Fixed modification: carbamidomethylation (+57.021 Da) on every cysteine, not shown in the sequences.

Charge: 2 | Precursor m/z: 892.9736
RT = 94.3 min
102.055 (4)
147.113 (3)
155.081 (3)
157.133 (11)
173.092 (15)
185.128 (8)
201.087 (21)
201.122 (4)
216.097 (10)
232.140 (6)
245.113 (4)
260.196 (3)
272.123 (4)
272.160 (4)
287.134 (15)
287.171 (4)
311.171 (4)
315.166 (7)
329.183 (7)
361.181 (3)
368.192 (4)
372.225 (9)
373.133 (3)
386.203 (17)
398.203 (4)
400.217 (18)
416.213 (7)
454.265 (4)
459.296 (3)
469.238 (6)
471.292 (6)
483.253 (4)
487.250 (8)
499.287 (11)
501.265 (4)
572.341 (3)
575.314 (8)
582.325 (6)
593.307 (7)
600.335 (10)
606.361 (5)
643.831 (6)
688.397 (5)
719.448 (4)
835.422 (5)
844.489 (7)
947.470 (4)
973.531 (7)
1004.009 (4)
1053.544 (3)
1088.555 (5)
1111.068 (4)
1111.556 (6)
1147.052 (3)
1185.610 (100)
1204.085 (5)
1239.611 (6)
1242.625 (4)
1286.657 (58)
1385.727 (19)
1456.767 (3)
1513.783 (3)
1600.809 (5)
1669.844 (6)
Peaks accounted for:
y2	232.140
y3	361.181
y5	575.314
y6	688.397
y8	844.489
y9	973.531
y10	1088.555
y11	1185.610
y11^2	593.307
y12	1286.657
y12^2	643.831
y13	1385.727
y14	1456.767
y15	1513.783
y16	1600.809
b2	185.128
b3	272.160
b4	329.183
b5	400.217
b6	499.287
b7	600.335
b4-18	311.171
b7-18	582.325
a2	157.133
a5	372.225
a6	471.292
a7	572.341
int IS	201.122
int SGA	216.097
int SGAV	315.166
E immonium	102.055
Putative IDs:
1. AISGAVTPDEGVITLEGR [confident, 99%]
Modified residues: none
Chemical formula: C76H129N21O28
Monoisotopic mass: 1783.9316 Da
Error: +0.6 ppm
Share of listed intensity explained: 65%
Backbone bonds with an ion: 13 of 17
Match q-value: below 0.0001
Another precursor seems to contribute: AEAGEDVLSHPHSEEEEILFAQIK/3 at m/z 893.43, with y1 147.113, b2 201.087, y2 260.196, b3 272.123, y4 459.296, y5 606.361, y6 719.448, y14 1669.844

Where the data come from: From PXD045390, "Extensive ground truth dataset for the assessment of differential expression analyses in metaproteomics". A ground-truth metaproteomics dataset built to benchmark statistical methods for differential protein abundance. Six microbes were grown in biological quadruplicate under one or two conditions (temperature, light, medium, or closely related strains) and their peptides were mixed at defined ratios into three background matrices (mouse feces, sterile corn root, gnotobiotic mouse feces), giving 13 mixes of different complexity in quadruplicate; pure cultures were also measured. The peptides result from digestion with trypsin. MS instrument: Orbitrap Exploris 480 | fragmentation: HCD.